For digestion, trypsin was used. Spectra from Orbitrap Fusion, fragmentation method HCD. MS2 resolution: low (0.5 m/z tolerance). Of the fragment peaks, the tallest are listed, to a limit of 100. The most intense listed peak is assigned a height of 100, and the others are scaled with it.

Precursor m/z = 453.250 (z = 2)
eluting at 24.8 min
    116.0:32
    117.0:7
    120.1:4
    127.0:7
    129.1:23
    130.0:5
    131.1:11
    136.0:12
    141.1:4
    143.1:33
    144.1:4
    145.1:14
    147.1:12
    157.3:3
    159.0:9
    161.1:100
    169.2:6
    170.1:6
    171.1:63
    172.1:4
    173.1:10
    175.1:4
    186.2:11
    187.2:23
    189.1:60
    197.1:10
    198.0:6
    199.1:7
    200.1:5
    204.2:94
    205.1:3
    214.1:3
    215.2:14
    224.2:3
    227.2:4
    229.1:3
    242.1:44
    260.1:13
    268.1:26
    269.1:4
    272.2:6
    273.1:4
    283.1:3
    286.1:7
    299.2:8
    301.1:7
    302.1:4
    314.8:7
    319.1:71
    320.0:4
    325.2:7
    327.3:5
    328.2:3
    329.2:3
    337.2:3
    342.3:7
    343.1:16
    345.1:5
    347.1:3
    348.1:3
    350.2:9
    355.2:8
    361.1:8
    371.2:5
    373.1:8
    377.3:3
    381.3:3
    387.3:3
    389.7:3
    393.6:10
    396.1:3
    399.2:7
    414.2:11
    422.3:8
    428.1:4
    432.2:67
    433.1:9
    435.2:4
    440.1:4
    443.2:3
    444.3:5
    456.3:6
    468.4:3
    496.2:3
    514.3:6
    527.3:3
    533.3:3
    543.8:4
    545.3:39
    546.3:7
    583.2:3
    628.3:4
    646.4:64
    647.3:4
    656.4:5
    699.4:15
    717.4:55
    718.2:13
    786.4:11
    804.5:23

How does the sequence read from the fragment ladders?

For the precursor at m/z 453.250 in charge state 2+, the neutral mass is 904.485 Da.

The y-ion series, read from the C-terminus, with a start of 19.018 (water plus a proton):
y1 147.1: +128.1 = K/Q
y2 204.2: +57.1 = G
y3 319.1: +114.9 = D
y4 432.2: +113.1 = L/I
y5 545.3: +113.1 = L/I
y6 646.4: +101.1 = T
y7 717.4: +71.0 = A
y8 804.5: +87.1 = S
Last y -> MH+ (whole peptide): 101.0 = T

b fragments, read from the N-terminus, starting with one proton (1.007):
b2 189.1: +188.1 = tentatively G + M, or S + T, order unknown
b3 260.1: +71.0 = A
b4 361.1: +101.0 = T

We match the spectrum to TSATIIDGK, calculated mass 904.487 Da. Note that the steps do not separate L from I or K from Q.

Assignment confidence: high
Interpreted peaks:
mz,ion
147.1,y(1)
204.2,y(2)
319.1,y(3)
432.2,y(4)
545.3,y(5)
646.4,y(6)
717.4,y(7)
804.5,y(8)
189.1,b(2)
260.1,b(3)
361.1,b(4)
129.1,y(1)-H2O
186.2,y(2)-H2O
187.2,y(2)-NH3
301.1,y(3)-H2O
527.3,y(5)-H2O
628.3,y(6)-H2O
699.4,y(7)-H2O
786.4,y(8)-H2O
171.1,b(2)-H2O
242.1,b(3)-H2O
343.1,b(4)-H2O
456.3,b(5)-H2O
161.1,a(2)
433.1,y(4) M+1
546.3,y(5) M+1
647.3,y(6) M+1
718.2,y(7) M+1